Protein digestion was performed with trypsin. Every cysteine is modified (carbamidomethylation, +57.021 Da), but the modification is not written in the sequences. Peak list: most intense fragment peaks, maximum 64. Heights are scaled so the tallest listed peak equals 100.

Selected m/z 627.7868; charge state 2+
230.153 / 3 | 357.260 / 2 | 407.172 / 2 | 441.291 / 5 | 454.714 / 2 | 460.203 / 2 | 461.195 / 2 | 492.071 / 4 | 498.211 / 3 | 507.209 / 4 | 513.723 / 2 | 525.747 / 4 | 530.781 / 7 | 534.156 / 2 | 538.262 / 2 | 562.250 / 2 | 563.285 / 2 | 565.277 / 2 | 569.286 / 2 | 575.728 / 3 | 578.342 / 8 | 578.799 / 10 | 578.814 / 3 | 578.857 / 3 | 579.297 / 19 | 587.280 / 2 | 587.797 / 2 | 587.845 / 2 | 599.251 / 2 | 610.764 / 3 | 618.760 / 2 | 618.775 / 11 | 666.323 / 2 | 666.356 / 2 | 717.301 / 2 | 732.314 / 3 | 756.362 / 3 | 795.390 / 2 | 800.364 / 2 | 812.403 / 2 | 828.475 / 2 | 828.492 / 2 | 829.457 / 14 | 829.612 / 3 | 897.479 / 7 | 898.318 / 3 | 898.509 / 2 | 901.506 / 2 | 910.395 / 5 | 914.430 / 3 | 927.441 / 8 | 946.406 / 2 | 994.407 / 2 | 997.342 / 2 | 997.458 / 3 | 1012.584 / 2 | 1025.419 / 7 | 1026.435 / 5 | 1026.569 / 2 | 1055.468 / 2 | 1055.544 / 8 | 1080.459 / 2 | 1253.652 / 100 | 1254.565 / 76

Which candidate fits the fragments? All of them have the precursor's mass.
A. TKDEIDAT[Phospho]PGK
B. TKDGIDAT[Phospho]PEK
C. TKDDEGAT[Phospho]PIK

Answer: C

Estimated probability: 99%
Identified fragments: 538.26: y4, 666.32: y6, 910.40: y8, 1025.42: y9, 230.15: b2, 460.20: b4, 717.30: b7, 898.32: b8, 927.44: y9-H3PO4, 1055.54: y10-H3PO4, 578.80: precursor-H3PO4++, 618.78: precursor-H2O++, 1254.57: precursor